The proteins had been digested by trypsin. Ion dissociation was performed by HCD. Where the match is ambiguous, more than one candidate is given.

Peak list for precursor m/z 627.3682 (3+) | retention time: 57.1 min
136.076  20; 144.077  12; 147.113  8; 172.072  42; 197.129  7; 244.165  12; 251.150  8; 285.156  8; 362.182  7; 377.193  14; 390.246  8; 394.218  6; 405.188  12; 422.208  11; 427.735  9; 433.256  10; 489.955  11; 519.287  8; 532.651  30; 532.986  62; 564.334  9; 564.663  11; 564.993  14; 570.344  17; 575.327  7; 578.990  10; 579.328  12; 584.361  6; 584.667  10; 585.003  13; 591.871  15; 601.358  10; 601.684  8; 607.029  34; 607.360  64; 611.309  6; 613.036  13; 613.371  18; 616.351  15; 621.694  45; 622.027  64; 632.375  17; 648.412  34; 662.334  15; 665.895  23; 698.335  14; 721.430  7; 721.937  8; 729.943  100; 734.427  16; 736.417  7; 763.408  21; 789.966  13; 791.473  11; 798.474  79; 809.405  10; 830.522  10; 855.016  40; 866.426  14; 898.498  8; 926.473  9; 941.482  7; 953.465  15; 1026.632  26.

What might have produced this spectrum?
1. (carb)-QLHYLRPVVVLERSK (very high)

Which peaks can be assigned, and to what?
136.076	immonium Y
144.077	a1
147.113	y1
172.072	b1
197.129	internal-PV
251.150	internal-LH
285.156	b2
390.246	y3
394.218	a3
405.188	b3-NH3
427.735	b6^2
433.256	internal-YLR
519.287	y4
532.651	y13^3
570.344	y14^3
575.327	b9^2
591.871	y10^2
616.351	b10-NH3^2
621.694	p-NH3^3
622.027	p-NH3^3 iso1
632.375	y5
648.412	y11^2
721.430	y12-NH3^2
721.937	y12-NH3^2 iso1
729.943	y12^2
789.966	y13-NH3^2
798.474	y13^2
855.016	y14^2
1026.632	y9